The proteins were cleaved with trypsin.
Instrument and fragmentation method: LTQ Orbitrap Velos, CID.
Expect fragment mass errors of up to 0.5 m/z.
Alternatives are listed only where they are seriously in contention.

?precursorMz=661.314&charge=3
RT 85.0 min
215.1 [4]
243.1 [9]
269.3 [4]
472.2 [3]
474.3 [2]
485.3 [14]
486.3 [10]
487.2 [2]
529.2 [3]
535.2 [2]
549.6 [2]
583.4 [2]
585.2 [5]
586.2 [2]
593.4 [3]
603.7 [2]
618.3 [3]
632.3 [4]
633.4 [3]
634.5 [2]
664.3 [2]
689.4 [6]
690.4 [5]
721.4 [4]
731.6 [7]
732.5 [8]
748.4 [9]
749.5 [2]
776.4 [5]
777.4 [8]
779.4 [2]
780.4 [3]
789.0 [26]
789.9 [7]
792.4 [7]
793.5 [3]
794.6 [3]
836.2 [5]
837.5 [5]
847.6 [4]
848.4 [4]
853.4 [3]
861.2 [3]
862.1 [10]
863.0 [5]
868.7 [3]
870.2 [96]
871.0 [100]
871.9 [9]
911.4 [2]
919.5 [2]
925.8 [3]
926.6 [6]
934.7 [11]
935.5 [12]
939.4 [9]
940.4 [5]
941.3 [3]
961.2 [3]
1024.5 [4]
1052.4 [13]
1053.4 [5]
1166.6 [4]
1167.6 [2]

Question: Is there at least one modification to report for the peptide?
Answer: Yes. Modification(s): a heavy SILAC label on K16.

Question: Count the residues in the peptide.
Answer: Length: 16 residues.

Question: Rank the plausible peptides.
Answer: LEYNYNSHNVYIMADK(+8)
Probability correct: 99%

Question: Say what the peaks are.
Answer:
472.2: y4
585.2: y5
748.4: y6
593.4: y10^2
789.0: y13^2
870.2: y14^2
934.7: y15^2
243.1: b2
215.1: a2
586.2: y5 isotope
749.5: y6 isotope

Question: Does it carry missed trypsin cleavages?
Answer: It has none.